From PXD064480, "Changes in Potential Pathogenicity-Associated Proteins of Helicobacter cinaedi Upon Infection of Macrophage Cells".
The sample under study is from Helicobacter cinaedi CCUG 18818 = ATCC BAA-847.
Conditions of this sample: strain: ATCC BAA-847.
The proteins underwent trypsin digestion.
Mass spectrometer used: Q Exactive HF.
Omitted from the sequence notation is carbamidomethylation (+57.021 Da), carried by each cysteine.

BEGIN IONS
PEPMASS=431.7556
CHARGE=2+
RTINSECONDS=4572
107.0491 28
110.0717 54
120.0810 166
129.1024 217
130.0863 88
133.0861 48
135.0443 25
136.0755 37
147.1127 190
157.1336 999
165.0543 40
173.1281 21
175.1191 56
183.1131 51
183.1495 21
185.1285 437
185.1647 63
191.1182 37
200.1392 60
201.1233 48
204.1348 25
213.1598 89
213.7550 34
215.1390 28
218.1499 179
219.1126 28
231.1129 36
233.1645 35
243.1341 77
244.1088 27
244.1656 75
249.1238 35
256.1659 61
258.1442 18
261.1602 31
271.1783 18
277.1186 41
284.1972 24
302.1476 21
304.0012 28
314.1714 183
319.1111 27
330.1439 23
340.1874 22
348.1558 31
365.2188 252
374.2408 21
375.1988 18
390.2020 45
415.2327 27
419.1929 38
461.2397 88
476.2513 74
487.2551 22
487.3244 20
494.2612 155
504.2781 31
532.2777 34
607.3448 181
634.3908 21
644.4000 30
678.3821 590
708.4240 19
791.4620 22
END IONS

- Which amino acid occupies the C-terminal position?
  Lysine, i.e. K.

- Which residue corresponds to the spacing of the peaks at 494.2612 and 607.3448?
  Observed difference: 113.0836. Matching residue: leucine or isoleucine (L/I). Residue mass: 113.0841.

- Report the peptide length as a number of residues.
  It contains 8 residues.

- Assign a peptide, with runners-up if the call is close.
  1. ALALEFAK - 0.99

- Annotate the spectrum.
  120.0810 = imm(F); 129.1024 = y1-H2O; 130.0863 = y1-NH3; 147.1127 = y1; 157.1336 = a2; 185.1285 = b2; 191.1182 = int FA-CO; 200.1392 = y2-H2O; 201.1233 = y2-NH3; 215.1390 = int LE-CO; 218.1499 = y2; 219.1126 = int FA; 243.1341 = int LE; 249.1238 = int EF-CO; 256.1659 = b3; 277.1186 = int EF; 314.1714 = int ALE; 330.1439 = int EFA-H2O; 348.1558 = int EFA; 365.2188 = y3; 390.2020 = int LEF; 461.2397 = int ALEF; 476.2513 = y4-H2O; 494.2612 = y4; 607.3448 = y5; 678.3821 = y6; 791.4620 = y7